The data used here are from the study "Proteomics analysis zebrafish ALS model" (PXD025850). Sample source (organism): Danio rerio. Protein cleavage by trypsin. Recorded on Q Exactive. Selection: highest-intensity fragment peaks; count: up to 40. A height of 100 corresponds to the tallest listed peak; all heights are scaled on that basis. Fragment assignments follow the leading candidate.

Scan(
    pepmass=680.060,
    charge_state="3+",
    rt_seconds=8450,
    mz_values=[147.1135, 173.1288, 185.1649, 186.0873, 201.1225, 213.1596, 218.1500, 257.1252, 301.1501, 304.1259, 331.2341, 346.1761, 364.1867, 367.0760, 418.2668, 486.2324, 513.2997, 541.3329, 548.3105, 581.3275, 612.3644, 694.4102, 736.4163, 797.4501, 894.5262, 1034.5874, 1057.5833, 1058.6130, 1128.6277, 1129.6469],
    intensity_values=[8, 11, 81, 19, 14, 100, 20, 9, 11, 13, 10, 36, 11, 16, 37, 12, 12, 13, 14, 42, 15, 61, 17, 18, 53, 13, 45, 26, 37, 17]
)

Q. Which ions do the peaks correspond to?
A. y1 = 147.1135, y2 = 218.1500, y3 = 331.2341, y4 = 418.2668, y5 = 581.3275, y6 = 694.4102, y8 = 894.5262, y9 = 1057.5833, y10 = 1128.6277, b2 = 213.1596, b6 = 541.3329, b7 = 612.3644, b9 = 797.4501, y2-NH3 = 201.1225, a2 = 185.1649, int. GQ = 186.0873, int. AGQ = 257.1252, int. TGAA = 301.1501, int. YSL-H2O = 346.1761, int. YSL = 364.1867

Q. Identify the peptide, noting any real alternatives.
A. VLVTGAAGQIAYSLLYSIAK
ID confidence: 99%

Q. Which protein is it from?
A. Malate dehydrogenase (mdh1aa, A0A8M1P861), residues 7 to 26.

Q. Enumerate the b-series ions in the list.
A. b2, b6, b7 and b9.